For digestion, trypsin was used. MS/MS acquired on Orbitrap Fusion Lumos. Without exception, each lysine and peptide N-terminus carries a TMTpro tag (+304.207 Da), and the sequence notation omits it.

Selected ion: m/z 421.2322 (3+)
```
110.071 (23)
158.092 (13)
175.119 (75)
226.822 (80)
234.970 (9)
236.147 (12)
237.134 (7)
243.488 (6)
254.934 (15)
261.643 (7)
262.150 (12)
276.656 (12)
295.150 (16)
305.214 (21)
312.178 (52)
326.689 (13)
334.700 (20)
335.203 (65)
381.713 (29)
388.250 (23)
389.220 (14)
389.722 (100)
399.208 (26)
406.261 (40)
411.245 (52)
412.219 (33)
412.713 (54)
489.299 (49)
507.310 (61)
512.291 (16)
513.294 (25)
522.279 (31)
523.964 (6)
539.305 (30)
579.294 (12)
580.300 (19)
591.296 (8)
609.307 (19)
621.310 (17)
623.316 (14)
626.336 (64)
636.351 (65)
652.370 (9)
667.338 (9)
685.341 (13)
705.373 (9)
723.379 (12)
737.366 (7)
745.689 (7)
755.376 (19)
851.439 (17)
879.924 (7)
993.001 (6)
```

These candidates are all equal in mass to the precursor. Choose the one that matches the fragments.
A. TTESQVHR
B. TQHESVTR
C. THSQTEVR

Choice A, TTESQVHR.

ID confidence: 99%
Assignments: 110.071 imm. H, 158.092 y1-NH3, 175.119 y1, 237.134 internal-VH, 261.643 y4-NH3^2+, 295.150 y2-NH3, 305.214 intact tag, 312.178 y2, 406.261 b1, 411.245 y3, 489.299 b2-H2O, 507.310 b2, 522.279 y4-NH3, 539.305 y4, 609.307 y5-NH3, 626.336 y5, 636.351 b3, 705.373 b4-H2O, 723.379 b4, 737.366 y6-H2O, 755.376 y6, 851.439 b5